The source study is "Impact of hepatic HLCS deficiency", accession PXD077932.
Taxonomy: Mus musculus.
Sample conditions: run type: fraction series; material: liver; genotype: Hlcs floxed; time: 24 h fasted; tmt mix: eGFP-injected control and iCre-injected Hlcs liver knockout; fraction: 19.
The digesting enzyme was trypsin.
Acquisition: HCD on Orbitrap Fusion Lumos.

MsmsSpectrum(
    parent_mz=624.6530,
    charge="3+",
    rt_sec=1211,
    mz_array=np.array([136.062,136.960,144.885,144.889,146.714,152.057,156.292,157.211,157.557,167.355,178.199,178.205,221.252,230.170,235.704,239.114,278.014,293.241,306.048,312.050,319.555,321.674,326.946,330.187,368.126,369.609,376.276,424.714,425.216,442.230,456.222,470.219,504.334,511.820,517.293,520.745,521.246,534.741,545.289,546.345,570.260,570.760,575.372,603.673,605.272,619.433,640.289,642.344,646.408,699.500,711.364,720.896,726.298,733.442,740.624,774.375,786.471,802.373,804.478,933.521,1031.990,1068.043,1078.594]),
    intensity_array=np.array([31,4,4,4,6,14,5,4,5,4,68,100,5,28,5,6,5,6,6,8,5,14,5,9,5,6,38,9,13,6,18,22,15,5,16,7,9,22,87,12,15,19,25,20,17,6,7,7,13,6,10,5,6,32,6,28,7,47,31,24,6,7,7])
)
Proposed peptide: (tmt)-GSGNPC(cam)HEASAAQK(tmt)
Reliability: 99%
Monoisotopic mass: 1870.9361 Da | Mass error: +0.6 ppm | Explained intensity: 49% | Species: Homo sapiens | Precursor neutral mass: 1870.937 Da
Assignments: 230.17: cleaved tag | 376.28: y1 | 470.22: b7(2+) | 504.33: y2 | 517.29: a4 | 534.74: b8(2+) | 545.29: b4 | 570.26: b9(2+) | 570.76: b9(2+)+i | 575.37: y3 | 640.29: b11-H2O(2+) | 642.34: b5 | 646.41: y4 | 733.44: y5 | 774.38: a6 | 786.47: y6-H2O | 802.37: b6 | 804.48: y6 | 933.52: y7